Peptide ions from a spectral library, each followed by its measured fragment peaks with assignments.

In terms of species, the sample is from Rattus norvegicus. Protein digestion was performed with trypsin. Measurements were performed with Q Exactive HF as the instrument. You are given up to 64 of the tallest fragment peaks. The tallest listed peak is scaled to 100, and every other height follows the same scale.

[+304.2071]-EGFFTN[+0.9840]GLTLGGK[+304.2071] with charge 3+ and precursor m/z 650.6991
110.071 Th / 8
120.081 Th / 29 [imm F]
136.076 Th / 12
143.118 Th / 3
155.082 Th / 23
157.097 Th / 3
159.092 Th / 10
167.081 Th / 3
175.119 Th / 10
185.092 Th / 4
187.144 Th / 7
197.092 Th / 5
197.128 Th / 3
207.113 Th / 5
215.139 Th / 3
224.103 Th / 13
230.170 Th / 4
233.180 Th / 4
242.114 Th / 18
254.150 Th / 4
274.103 Th / 3 [int(TN[+0.9840]G)]
274.119 Th / 4
305.214 Th / 6 [tag ion]
323.225 Th / 4
333.188 Th / 4
343.177 Th / 6
361.187 Th / 6
371.172 Th / 3
434.257 Th / 6 [b1+]
451.320 Th / 23 [y1+]
461.247 Th / 9
491.278 Th / 3 [b2+]
508.341 Th / 13 [y2+]
539.315 Th / 3
565.363 Th / 47 [y3+]
590.289 Th / 10
610.352 Th / 4 [a3+]
638.347 Th / 27 [b3+]
652.399 Th / 9
678.448 Th / 12 [y4+]
691.337 Th / 33
757.421 Th / 4 [a4+]
765.483 Th / 7
779.495 Th / 8 [y5+]
785.415 Th / 23 [b4+]
854.400 Th / 32
868.453 Th / 6 [b5-H2O+]
886.464 Th / 9 [b5+]
893.411 Th / 3
894.402 Th / 5
900.380 Th / 5
911.422 Th / 100
983.480 Th / 3 [b6-H2O+]
999.449 Th / 3
1001.491 Th / 14 [b6+]
1040.501 Th / 3 [b7-H2O+]
1054.521 Th / 3
1058.498 Th / 59
1127.510 Th / 6
1145.523 Th / 56
1171.596 Th / 3 [b8+]
1185.530 Th / 4
1254.633 Th / 8 [b9-H2O+]
1419.787 Th / 3
Est. probability: 99%

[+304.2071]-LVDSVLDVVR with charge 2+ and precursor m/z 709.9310
120.081 Th / 2
136.076 Th / 3
158.092 Th / 1 [y1-NH3+]
159.092 Th / 1
175.119 Th / 13 [y1+]
230.170 Th / 3
233.180 Th / 1
257.161 Th / 2 [y2-NH3+]
274.187 Th / 2 [y2+]
305.214 Th / 3 [tag ion]
373.256 Th / 21 [y3+]
390.303 Th / 3 [a1+]
400.745 Th / 1
409.751 Th / 1
415.219 Th / 1 [int(DSVL)]
418.298 Th / 8 [b1+]
451.320 Th / 3
471.256 Th / 2 [y4-NH3+]
488.282 Th / 2 [y4+]
517.367 Th / 3 [b2+]
522.357 Th / 3
548.300 Th / 2
601.366 Th / 1 [y5+]
632.394 Th / 8 [b3+]
653.397 Th / 2
661.384 Th / 4
700.435 Th / 1 [y6+]
700.926 Th / 2 [parent-H2O++]
701.415 Th / 2 [parent-NH3++]
719.426 Th / 6 [b4+]
732.421 Th / 3
787.467 Th / 30 [y7+]
790.498 Th / 1 [a5+]
800.481 Th / 1 [b5-H2O+]
803.457 Th / 1
818.494 Th / 7 [b5+]
885.467 Th / 2 [y8-NH3+]
902.494 Th / 5 [y8+]
918.484 Th / 5
931.578 Th / 2 [b6+]
1001.562 Th / 9 [y9+]
1046.605 Th / 14 [b7+]
1049.525 Th / 1
1114.647 Th / 3
1145.675 Th / 2 [b8+]
1171.667 Th / 1
1186.680 Th / 3
1189.690 Th / 4
1240.693 Th / 7
1244.707 Th / 12
1257.715 Th / 60
1261.728 Th / 89
1286.712 Th / 5
1289.723 Th / 5
1418.853 Th / 100 [parent+]
Est. probability: 99%

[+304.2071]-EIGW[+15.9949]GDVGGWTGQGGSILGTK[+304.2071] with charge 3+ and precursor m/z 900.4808
110.071 Th / 2
120.081 Th / 3
159.092 Th / 14 [imm W]
175.087 Th / 3
230.170 Th / 9
232.177 Th / 3
233.180 Th / 7
287.134 Th / 3 [int(TGQ)]
305.215 Th / 13 [tag ion]
323.225 Th / 3
388.288 Th / 11
434.257 Th / 11 [b1+]
451.320 Th / 100 [y1+]
545.235 Th / 3
547.341 Th / 10 [b2+]
552.368 Th / 11 [y2+]
566.347 Th / 6
567.350 Th / 19
591.380 Th / 4 [y3-H2O+]
597.315 Th / 5
604.362 Th / 8 [b3+]
609.390 Th / 49 [y3+]
669.350 Th / 12
672.360 Th / 7
680.434 Th / 5
681.437 Th / 8
704.463 Th / 5 [y4-H2O+]
722.474 Th / 38 [y4+]
737.455 Th / 3
738.458 Th / 7
741.383 Th / 3
774.471 Th / 3
806.437 Th / 11 [b4+]
833.471 Th / 4
835.560 Th / 7 [y5+]
855.516 Th / 3
863.460 Th / 4 [b5+]
883.512 Th / 20
923.588 Th / 2
962.484 Th / 3
978.486 Th / 14 [b6+]
979.488 Th / 15 [b6+ isotope]
979.613 Th / 4 [y7+]
980.478 Th / 5
981.551 Th / 2
1019.629 Th / 2
1036.634 Th / 11 [y8+]
1049.561 Th / 2 [a7+]
1061.555 Th / 3
1077.555 Th / 24 [b7+]
1134.575 Th / 13 [b8+]
1175.599 Th / 4
1191.597 Th / 25 [b9+]
1191.612 Th / 3
1222.720 Th / 4
1322.768 Th / 2 [y11+]
1332.678 Th / 3
1350.683 Th / 7
1378.681 Th / 12
1461.717 Th / 3
1479.734 Th / 5
1518.749 Th / 3
1721.826 Th / 4
2541.199 Th / 2
Est. probability: 90%